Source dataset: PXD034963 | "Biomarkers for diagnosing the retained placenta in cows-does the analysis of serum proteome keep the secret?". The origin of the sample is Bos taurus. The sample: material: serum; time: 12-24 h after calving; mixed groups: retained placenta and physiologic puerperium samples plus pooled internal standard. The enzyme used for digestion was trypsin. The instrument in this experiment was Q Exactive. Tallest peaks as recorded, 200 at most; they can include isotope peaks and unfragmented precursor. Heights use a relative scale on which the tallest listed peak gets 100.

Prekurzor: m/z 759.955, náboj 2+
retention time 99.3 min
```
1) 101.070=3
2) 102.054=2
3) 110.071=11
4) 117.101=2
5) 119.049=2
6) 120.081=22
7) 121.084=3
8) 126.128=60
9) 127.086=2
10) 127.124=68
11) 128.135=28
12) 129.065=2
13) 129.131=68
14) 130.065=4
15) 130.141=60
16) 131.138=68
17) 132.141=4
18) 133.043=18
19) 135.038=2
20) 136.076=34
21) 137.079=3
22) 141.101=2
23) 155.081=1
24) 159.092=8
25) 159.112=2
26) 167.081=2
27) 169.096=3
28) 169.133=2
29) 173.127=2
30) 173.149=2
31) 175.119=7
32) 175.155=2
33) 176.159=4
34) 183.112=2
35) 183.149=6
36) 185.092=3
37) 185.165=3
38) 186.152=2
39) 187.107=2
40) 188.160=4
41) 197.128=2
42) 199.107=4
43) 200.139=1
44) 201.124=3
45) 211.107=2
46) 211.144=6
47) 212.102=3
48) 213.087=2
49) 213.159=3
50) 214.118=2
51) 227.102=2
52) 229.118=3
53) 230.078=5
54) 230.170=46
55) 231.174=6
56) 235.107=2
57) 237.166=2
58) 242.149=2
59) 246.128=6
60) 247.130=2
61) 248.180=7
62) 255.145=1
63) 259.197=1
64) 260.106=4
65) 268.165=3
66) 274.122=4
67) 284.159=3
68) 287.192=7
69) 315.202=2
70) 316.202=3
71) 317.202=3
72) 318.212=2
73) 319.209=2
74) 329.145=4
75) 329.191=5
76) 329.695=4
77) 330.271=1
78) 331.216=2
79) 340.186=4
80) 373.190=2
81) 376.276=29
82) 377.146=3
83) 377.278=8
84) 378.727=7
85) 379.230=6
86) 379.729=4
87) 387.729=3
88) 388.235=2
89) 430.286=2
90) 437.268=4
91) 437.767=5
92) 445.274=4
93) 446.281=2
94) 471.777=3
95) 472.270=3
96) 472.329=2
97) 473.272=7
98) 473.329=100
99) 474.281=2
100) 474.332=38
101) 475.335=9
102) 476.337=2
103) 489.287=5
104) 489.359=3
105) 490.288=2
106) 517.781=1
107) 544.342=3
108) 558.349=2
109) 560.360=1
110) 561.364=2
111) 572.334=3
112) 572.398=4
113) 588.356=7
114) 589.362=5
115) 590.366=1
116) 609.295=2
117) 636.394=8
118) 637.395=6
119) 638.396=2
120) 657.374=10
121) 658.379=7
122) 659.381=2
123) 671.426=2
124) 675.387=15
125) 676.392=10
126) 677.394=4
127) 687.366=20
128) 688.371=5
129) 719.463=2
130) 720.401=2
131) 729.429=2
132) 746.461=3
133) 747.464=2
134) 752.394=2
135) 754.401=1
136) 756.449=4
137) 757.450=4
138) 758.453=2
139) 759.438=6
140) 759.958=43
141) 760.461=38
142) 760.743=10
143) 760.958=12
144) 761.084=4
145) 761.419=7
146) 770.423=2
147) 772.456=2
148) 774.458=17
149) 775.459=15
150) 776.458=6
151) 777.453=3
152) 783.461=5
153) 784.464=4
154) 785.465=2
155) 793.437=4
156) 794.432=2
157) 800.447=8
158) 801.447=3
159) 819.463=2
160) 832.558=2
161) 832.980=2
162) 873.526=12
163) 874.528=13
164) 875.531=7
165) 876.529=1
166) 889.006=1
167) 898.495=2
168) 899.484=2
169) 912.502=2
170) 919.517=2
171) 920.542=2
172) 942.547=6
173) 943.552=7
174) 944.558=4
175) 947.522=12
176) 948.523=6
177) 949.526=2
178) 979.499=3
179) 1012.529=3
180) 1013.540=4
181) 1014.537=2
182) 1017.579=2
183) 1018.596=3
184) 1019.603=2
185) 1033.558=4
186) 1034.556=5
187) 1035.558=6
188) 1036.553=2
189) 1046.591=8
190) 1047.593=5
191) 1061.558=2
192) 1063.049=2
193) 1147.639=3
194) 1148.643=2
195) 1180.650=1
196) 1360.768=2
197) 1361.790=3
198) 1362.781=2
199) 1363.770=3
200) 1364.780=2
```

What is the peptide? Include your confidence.
(tmt)-GWVDLFVPK(tmt)
Conf.: 99%

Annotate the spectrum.
y2 (473.329), reporter ion (127.124), reporter ion (131.138), reporter ion (129.131), reporter ion (126.128), reporter ion (130.141), tag ion (230.170), precursor++ (759.958), y2 isotope (474.332), precursor++ isotope (760.461), y1 (376.276), reporter ion (128.135), imm F (120.081), b4 (687.366), b6 (947.522), precursor++ 2nd isotope (760.958), y2 2nd isotope (475.335), imm W (159.092), y1 isotope (377.278), b7 (1046.591), b5 (800.447), b1 (287.192), b2 (473.272), tag ion isotope (231.174), b6 isotope (948.523), b4 isotope (688.371), b7 isotope (1047.593), a2 (445.274), y3 (572.398), reporter ion isotope (132.141), b5 isotope (801.447), imm F isotope (121.084), a7 (1018.596), b3 (572.334), a3 (544.342), y4 (719.463), y5 (832.558), b6 2nd isotope (949.526), a5 (772.456), a2 isotope (446.281), a7 isotope (1019.603), y2 3rd isotope (476.337), a1 (259.197)

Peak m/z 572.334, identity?
m/z 572.334: b3, the first 3 residues (GWV), charge 1+.